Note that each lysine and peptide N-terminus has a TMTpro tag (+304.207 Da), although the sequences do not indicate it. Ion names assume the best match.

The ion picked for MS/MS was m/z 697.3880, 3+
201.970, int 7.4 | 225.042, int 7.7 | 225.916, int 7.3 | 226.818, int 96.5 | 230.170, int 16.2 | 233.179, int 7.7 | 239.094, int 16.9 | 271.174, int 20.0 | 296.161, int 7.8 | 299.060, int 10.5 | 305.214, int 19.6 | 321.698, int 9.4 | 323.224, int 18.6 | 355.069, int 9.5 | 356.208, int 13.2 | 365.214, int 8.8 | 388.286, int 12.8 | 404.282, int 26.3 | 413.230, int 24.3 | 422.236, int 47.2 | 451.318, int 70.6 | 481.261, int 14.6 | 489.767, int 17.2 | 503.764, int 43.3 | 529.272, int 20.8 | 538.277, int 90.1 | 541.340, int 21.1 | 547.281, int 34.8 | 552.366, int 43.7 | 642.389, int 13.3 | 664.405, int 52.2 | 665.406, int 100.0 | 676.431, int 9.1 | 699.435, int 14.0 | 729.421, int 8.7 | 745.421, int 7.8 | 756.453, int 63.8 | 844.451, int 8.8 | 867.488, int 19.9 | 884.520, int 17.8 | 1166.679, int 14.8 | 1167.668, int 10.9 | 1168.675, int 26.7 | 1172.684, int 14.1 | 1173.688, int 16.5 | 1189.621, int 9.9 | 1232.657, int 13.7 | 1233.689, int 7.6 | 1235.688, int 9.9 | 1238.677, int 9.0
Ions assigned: 451.318 y1 | 552.366 y2 | 699.435 y3 | 756.453 y4 | 884.520 y5 | 404.282 b1 | 541.340 b2 | 271.174 b2++ | 642.389 b3 | 321.698 b3++ | 729.421 b4 | 365.214 b4++ | 422.236 b5++ | 503.764 b6++ | 547.281 b7++ | 867.488 y5-NH3 | 356.208 b4-H2O++ | 413.230 b5-H2O++ | 538.277 b7-H2O++ | 1189.621 b8-NH3 | 305.214 cleaved tag
Proposed peptide: VHTSNYSIQGFTK (confidence 0.99)
Modified residues: only the fixed ones
Molecular formula: C82[13C]14H150N20[15N]4O27
Theoretical neutral mass: 2089.1453 Da
Explained intensity: 52%
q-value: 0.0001
Precursor neutral mass: 2089.142 Da

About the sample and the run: Proteolysis was carried out with trypsin. MS instrument: Orbitrap Fusion Lumos.